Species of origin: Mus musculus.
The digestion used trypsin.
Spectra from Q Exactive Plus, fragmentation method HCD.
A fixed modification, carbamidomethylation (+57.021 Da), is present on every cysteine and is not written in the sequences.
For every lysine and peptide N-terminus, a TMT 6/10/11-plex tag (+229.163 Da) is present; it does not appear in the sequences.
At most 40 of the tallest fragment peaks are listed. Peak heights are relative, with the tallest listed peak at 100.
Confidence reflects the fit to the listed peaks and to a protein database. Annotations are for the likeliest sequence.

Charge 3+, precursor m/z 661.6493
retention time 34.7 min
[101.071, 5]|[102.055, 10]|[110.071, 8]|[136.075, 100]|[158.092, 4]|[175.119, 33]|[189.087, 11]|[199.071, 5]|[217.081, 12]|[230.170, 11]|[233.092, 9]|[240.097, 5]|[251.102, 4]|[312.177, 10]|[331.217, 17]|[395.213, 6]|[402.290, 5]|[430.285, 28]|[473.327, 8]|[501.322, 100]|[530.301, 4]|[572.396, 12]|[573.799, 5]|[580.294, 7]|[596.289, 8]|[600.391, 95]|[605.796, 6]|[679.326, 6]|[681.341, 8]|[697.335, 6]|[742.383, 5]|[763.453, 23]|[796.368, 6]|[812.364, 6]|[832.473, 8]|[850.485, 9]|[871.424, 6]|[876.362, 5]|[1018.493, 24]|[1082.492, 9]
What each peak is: 101.071 is immonium Q | 102.055 is immonium E | 110.071 is immonium H | 136.075 is immonium Y | 158.092 is y(1)-17 | 175.119 is y(1) | 189.087 is internal SE-28 | 199.071 is internal SE-18 | 217.081 is internal SE | 230.170 is whole tag | 233.092 is internal YS-18 | 251.102 is internal YS | 312.177 is y(2) | 331.217 is b(1) | 402.290 is a(2) | 430.285 is b(2) | 473.327 is a(3) | 501.322 is b(3) | 572.396 is a(4) | 600.391 is b(4) | 763.453 is b(5) | 832.473 is b(6)-18 | 850.485 is b(6) | 876.362 is y(7)
Peptide matches:
1) TVAVYSEQDTGQM[Dioxidation]HR | 85%
Mods: dioxidation on M13; Calculated monoisotopic mass: 1981.9366 Da; Error: -5.3 ppm; Order taken from the database: E7-Q8, D9-M13